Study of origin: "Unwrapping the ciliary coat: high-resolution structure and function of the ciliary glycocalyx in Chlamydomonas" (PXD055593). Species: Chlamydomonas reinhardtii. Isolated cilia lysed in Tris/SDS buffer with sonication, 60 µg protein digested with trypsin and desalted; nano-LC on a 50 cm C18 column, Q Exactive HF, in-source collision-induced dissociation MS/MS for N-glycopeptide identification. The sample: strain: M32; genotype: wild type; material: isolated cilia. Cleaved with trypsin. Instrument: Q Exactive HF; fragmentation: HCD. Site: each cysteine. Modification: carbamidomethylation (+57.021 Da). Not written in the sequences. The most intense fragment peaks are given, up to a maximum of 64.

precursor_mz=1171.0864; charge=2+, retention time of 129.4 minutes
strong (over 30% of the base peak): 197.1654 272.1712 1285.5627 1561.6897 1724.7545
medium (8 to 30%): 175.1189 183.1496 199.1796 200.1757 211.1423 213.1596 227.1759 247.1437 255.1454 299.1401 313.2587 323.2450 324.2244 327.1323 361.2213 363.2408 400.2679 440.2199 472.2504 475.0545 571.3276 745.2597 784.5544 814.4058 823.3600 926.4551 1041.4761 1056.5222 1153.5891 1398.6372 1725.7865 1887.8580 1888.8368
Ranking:
- KVILYYYLEDDSMHVAEPR | 0.99
PTMs: none
Precursor mass error: +5.2 ppm
Bond coverage: 11 of 18
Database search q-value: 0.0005
Organism: Chlamydomonas reinhardtii
Residues whose order the peaks leave open: K1-L4, E9-D10, S12-H14, A16-E17
Matched peaks:
175.1189,y1
199.1796,internal-IL-CO
200.1757,a2
211.1423,b2-NH3
213.1596,internal-VI
227.1759,internal-IL
255.1454,y2-NH3
272.1712,y2
299.1401,internal-YY-CO
313.2587,a3
323.2450,b3-H2O
324.2244,b3-NH3
327.1323,internal-YY
440.2199,internal-LYY
472.2504,y4
571.3276,y5
926.4551,y8
1041.4761,y9
1285.5627,y11
1398.6372,y12
1561.6897,y13
1724.7545,y14
1887.8580,y15